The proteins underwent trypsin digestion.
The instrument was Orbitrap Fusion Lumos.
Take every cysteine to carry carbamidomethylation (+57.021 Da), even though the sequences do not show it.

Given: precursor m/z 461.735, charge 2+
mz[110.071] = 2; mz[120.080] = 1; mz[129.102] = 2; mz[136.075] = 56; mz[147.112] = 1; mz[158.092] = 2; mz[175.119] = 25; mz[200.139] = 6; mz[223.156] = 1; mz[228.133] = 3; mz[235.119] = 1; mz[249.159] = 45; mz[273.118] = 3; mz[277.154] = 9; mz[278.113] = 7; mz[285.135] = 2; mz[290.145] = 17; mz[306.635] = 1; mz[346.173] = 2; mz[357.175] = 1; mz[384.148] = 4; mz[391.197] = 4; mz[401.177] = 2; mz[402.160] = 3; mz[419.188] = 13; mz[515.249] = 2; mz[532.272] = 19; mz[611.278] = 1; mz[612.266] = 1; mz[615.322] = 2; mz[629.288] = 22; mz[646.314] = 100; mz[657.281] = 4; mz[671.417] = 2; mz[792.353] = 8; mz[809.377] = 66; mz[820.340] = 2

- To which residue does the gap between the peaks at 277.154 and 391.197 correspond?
  Subtraction gives 114.043, which matches the residue mass of asparagine (N) (114.043).

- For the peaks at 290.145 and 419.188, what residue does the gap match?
  The peaks are 129.043 apart, matching glutamate (E) with residue mass 129.043.

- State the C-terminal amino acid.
  That is arginine (R).

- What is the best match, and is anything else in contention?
  IYNIEDR
Confidence: confident, 99%
Not ruled out: none close

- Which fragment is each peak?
  m/z 175.119: y1
m/z 290.145: y2
m/z 419.188: y3
m/z 532.272: y4
m/z 646.314: y5
m/z 809.377: y6
m/z 277.154: b2
m/z 391.197: b3
m/z 158.092: y1-NH3
m/z 273.118: y2-NH3
m/z 401.177: y3-H2O
m/z 402.160: y3-NH3
m/z 515.249: y4-NH3
m/z 629.288: y5-NH3
m/z 792.353: y6-NH3
m/z 249.159: a2
m/z 200.139: internal NI-CO
m/z 228.133: internal NI
m/z 278.113: internal YN
m/z 357.175: internal NIE
m/z 136.075: imm. Y

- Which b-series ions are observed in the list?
  b2 and b3.

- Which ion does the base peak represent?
  The annotation at m/z 646.314 is y5, which stands for the last 5 residues (NIEDR), charge 1+.